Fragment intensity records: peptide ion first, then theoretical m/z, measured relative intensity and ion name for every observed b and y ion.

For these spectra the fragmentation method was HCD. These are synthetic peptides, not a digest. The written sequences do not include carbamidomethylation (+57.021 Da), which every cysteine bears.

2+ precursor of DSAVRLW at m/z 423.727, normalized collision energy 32
203.066	16 (b2)
205.097	18 (y1)
274.103	4 (b3)
318.181	4 (y2)
474.282	42 (y3)
529.273	9 (b5)
573.351	82 (y4)
644.388	100 (y5)
731.420	9 (y6)

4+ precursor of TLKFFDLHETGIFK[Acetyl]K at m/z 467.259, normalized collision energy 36
147.113	23 (y1)
159.113	2 (y2^2+)
215.139	21 (b2)
232.647	14 (y3^2+)
317.218	93 (y2)
319.189	9 (b5^2+)
343.234	4 (b3)
464.287	100 (y3)
490.302	16 (b4)
501.274	11 (y8^2+)
501.774	13 (b8^2+)
566.295	4 (b9^2+)
634.392	4 (y5)
645.330	4 (b11^2+)
735.440	4 (y6)
752.398	10 (b6)
864.483	8 (y7)
865.482	14 (b7)
1001.541	8 (y8)
1002.541	4 (b8)

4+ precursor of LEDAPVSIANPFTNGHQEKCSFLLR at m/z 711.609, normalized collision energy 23
243.134	38 (b2)
358.161	25 (b3)
429.198	22 (b4)
526.251	2 (b5)
611.974	25 (y15^3+)
625.319	5 (b6)
649.988	9 (y16^3+)
673.667	6 (y17^3+)
687.851	2 (y11^2+)
711.362	32 (y18^3+)
712.351	54 (b7)
740.372	8 (y19^3+)
744.872	4 (y12^2+)
773.395	4 (y20^3+)
795.396	14 (y13^2+)
805.746	100 (y21^3+)
825.435	6 (b8)
829.425	12 (y22^3+)
867.767	18 (y23^3+)
868.930	8 (y14^2+)
896.472	4 (b9)
910.782	5 (y24^3+)
917.457	62 (y15^2+)
974.478	26 (y16^2+)
1009.997	24 (y17^2+)
1010.515	26 (b10)
1066.539	5 (y18^2+)
1110.055	18 (y19^2+)
1159.589	2 (y20^2+)
1208.115	1 (y21^2+)

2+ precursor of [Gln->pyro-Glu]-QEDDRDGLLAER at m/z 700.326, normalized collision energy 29
241.082	2 (b2)
304.162	4 (y2)
375.199	10 (y3)
465.262	95 (y8^2+)
488.283	8 (y4)
522.775	100 (y9^2+)
580.289	11 (y10^2+)
601.367	2 (y5)
627.237	5 (b5)
658.388	30 (y6)
742.264	20 (b6)
773.415	12 (y7)
799.285	2 (b7)
912.369	5 (b8)
1025.453	6 (b9)
1096.491	5 (b10)
1225.533	10 (b11)

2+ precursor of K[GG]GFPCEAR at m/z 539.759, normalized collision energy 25
175.119	6 (y1)
246.156	12 (y2)
300.167	14 (b2)
375.199	2 (y3)
390.179	3 (y6^2+)
447.235	69 (b3)
535.229	5 (y4)
544.288	3 (b4)
632.282	100 (y5)
704.318	2 (b5)
779.350	31 (y6)
833.361	10 (b6)
836.372	22 (y7)
904.398	4 (b7)

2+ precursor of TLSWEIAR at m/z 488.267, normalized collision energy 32
175.119	7 (y1)
215.139	23 (b2)
246.156	4 (y2)
302.171	3 (b3)
337.685	1 (y5^2+)
359.240	11 (y3)
488.283	25 (y4)
674.362	19 (y5)
761.394	100 (y6)
874.478	2 (y7)

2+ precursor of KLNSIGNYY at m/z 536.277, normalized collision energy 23
182.081	100 (y1)
242.186	4 (b2)
345.145	39 (y2)
356.229	10 (b3)
364.208	6 (b7^2+)
443.261	7 (b4)
445.740	22 (b8^2+)
459.187	2 (y3)
516.209	8 (y4)
556.345	38 (b5)
613.367	8 (b6)
629.293	4 (y5)
716.325	3 (y6)
727.410	69 (b7)
830.368	2 (y7)
890.473	81 (b8)

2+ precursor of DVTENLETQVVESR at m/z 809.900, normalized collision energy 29
175.119	7 (y1)
215.103	36 (b2)
262.151	34 (y2)
316.150	21 (b3)
391.194	51 (y3)
445.193	7 (b4)
490.262	45 (y4)
559.236	11 (b5)
589.330	28 (y5)
672.320	23 (b6)
702.852	2 (y12^2+)
717.389	30 (y6)
818.437	73 (y7)
902.410	1 (b8)
947.479	100 (y8)
1060.563	37 (y9)
1129.537	4 (b10)
1174.606	55 (y10)
1303.649	18 (y11)
1404.697	10 (y12)

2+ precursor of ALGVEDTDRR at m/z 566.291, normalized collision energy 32
175.119	50 (y1)
185.128	38 (b2)
242.150	50 (b3)
331.220	100 (y2)
331.664	25 (y5^2+)
341.218	12 (b4)
445.720	12 (y7^2+)
474.231	62 (y8^2+)
530.773	38 (y9^2+)
547.295	25 (y4)
791.364	25 (y6)
801.362	25 (b8)
947.454	12 (y8)
957.464	12 (b9)

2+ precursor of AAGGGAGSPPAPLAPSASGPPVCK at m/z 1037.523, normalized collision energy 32
147.113	2 (y1)
307.143	13 (y2)
314.146	7 (b5)
385.183	6 (b6)
442.204	3 (b7)
503.265	5 (y4)
529.237	9 (b8)
600.317	22 (y5)
626.289	3 (b9)
640.837	3 (y13^2+)
657.339	12 (y6)
676.356	1 (y14^2+)
723.342	2 (b10)
724.882	2 (y15^2+)
744.371	11 (y7)
773.408	100 (y16^2+)
794.379	7 (b11)
815.408	4 (y8)
902.440	3 (y9)
999.493	46 (y10)
1004.516	1 (b13)
1070.530	12 (y11)
1075.553	2 (b14)
1183.614	2 (y12)
1280.667	32 (y13)
1351.704	6 (y14)
1417.707	2 (b18)
1448.757	11 (y15)
1545.809	29 (y16)
1689.863	1 (y18)

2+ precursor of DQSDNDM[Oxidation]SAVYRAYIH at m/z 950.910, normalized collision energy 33
156.077	100 (y1)
244.093	22 (b2)
269.161	22 (y2)
331.125	5 (b3)
432.224	5 (y3)
446.152	3 (b4)
503.261	4 (y4)
560.195	1 (b5)
613.803	3 (y10^2+)
659.362	8 (y5)
675.222	3 (b6)
728.338	4 (y12^2+)
785.851	2 (y13^2+)
822.426	18 (y6)
829.367	6 (y14^2+)
893.397	1 (y15^2+)
921.494	11 (y7)
992.531	10 (y8)
1079.563	11 (y9)
1226.599	3 (y10)
1341.626	2 (y11)

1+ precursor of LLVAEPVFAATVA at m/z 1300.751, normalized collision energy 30
227.175	100 (b2)
326.244	97 (b3)
397.281	84 (b4)
623.376	95 (b6)
722.445	69 (b7)
775.435	58 (y8)
869.513	72 (b8)
940.550	71 (b9)
1011.587	20 (b10)
1112.635	14 (b11)

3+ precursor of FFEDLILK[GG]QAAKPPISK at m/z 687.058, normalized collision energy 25
147.113	2 (y1)
234.145	2 (y2)
295.144	25 (b2)
406.255	1 (y8^2+)
424.187	6 (b3)
470.285	3 (y9^2+)
539.214	5 (b4)
541.334	11 (y5)
591.354	15 (y10^2+)
647.896	25 (y11^2+)
652.298	6 (b5)
669.429	2 (y6)
704.438	26 (y12^2+)
740.466	4 (y7)
760.980	15 (y13^2+)
765.382	4 (b6)
811.504	3 (y8)
818.493	35 (y14^2+)
878.466	3 (b7)
883.015	100 (y15^2+)
939.562	3 (y9)
956.549	19 (y16^2+)
957.030	18 (b16^2+)